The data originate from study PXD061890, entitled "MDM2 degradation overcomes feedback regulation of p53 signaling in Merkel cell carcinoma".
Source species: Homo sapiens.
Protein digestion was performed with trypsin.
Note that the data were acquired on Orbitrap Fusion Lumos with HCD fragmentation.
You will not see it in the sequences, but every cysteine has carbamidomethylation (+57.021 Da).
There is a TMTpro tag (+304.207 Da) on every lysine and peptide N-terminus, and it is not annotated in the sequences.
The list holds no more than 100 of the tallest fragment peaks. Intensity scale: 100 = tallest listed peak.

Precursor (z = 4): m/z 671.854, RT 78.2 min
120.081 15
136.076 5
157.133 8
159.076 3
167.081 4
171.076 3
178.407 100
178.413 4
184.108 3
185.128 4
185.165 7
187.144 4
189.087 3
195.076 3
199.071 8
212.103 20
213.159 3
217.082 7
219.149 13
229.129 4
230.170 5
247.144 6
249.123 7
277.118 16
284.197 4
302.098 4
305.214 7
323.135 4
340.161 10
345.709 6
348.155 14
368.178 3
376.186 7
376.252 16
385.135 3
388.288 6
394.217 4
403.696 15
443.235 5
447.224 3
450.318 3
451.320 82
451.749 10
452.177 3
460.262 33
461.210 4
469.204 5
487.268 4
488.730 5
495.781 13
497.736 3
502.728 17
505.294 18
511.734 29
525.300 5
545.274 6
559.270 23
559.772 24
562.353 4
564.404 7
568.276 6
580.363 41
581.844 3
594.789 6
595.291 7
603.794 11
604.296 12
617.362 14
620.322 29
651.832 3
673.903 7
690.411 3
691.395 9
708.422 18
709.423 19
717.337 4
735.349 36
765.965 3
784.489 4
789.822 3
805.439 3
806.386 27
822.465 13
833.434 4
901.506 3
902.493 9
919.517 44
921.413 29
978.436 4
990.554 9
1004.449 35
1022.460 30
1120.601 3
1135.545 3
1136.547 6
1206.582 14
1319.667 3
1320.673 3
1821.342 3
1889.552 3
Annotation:
451.320	y1
580.363	y2
708.422	y3
822.465	y4
919.517	y5
460.262	y5++
990.554	y6
495.781	y6++
376.252	b1
505.294	b2
620.322	b3
735.349	b4
806.386	b5
921.413	b6
1022.460	b7
1135.545	b8
1206.582	b9
1319.667	b10
562.353	y2-H2O
690.411	y3-H2O
691.395	y3-NH3
345.709	y3-H2O++
805.439	y4-NH3
901.506	y5-H2O
902.493	y5-NH3
451.749	y5-NH3++
487.268	y6-NH3++
717.337	b4-H2O
1004.449	b7-H2O
157.133	LA-CO internal
184.108	PN-CO internal
185.128	LA internal
185.165	LV-CO internal
189.087	DT-CO internal
199.071	DT-H2O internal
212.103	PN internal
213.159	LV internal
217.082	DT internal
219.149	VF-CO internal
247.144	VF internal
249.123	FE-CO internal
277.118	FE internal
284.197	ALV internal
302.098	DN[Deamidated]A internal
340.161	PNQ internal
348.155	FEA internal
376.186	VFE internal
447.224	VFEA internal
469.204	PNQE internal
120.081	imm(F)
305.214	tag ion
1320.673	b10 13C
Peptide call: AEDN[Deamidated]ADTLALVFEAPNQEK (very strong)
Modifications: deamidation on N4
Elemental formula: C105[13C]14H188N24[15N]4O41
Matched intensity: 63%
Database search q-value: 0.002
Organism: Homo sapiens
Neutral mass: 2683.387 Da